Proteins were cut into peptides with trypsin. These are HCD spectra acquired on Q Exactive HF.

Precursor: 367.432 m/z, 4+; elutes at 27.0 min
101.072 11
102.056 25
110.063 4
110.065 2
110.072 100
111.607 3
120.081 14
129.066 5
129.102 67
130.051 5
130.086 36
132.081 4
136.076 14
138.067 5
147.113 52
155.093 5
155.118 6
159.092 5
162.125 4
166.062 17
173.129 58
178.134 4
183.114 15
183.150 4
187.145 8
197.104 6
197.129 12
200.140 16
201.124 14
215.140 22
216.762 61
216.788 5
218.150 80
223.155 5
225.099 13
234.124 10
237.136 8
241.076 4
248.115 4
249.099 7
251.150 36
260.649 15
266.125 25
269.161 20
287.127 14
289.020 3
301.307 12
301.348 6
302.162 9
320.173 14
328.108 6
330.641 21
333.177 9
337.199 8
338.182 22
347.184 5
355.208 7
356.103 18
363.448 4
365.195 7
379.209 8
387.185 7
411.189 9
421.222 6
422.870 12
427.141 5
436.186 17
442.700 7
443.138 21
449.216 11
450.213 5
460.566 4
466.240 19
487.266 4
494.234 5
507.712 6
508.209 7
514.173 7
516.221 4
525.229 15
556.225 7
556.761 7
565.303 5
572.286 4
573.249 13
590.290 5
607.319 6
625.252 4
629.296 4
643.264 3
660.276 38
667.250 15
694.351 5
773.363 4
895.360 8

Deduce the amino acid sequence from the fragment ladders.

The precursor sits at m/z 367.432 with charge 4+, so the neutral mass is 1465.699 Da.

The y-ion series, read from the C-terminus, with a start of 19.018 (water plus a proton):
y1 147.113: +128.095 = K
y2 218.150: +71.037 = A
y3 333.177: +115.027 = D
y4 436.186: +103.009 = C
y5 573.249: +137.063 = H
y6 660.276: +87.027 = S
y7 773.363: +113.087 = L/I
Beyond the last y ion, up to the whole peptide (MH+): 693.34 = an unassigned stretch

b ions in order from the N-terminus, measured from a proton (1.007):
b2 201.124: +200.117 = a gap that fits L/I + S, or T + V (order open)
b3 338.182: +137.058 = H
b4 466.240: +128.058 = Q
b5 565.303: +99.063 = V
b6 694.351: +129.048 = E

These singly charged ions give only part of the sequence: (200.117 Da)HQVELSHCDAK. I and L are not distinguished.

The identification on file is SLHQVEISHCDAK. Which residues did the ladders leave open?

SL weighs 200.116, for the gap of 200.117.
The whole peptide comes to 1465.698 Da, against 1465.699 measured.

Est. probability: 99%
Peaks accounted for: 101.072 imm Q | 102.056 imm E | 110.072 imm H | 129.102 y1-H2O | 130.086 y1-NH3 | 147.113 y1 | 173.129 a2 | 183.114 b2-H2O | 197.104 internal SH-CO | 200.140 y2-H2O | 201.124 b2 | 218.150 y2 | 223.155 internal LH-CO | 225.099 internal SH | 241.076 internal HC | 251.150 internal LH | 266.125 internal HQ | 287.127 y5 2+ | 320.173 b3-H2O | 328.108 internal SHC | 330.641 y6 2+ | 333.177 y3 | 338.182 b3 | 356.103 internal HCD | 365.195 internal HQV | 379.209 internal LHQ | 387.185 y7 2+ | 422.870 y11 3+ | 427.141 internal HCDA | 436.186 y4 | 442.700 y8-H2O 2+ | 443.138 internal SHCD | 449.216 b4-NH3 | 460.566 y12 3+ | 466.240 b4 | 494.234 internal HQVE | 556.225 y5-NH3 | 556.761 y10-NH3 2+ | 565.303 b5 | 573.249 y5 | 660.276 y6 | 694.351 b6 | 773.363 y7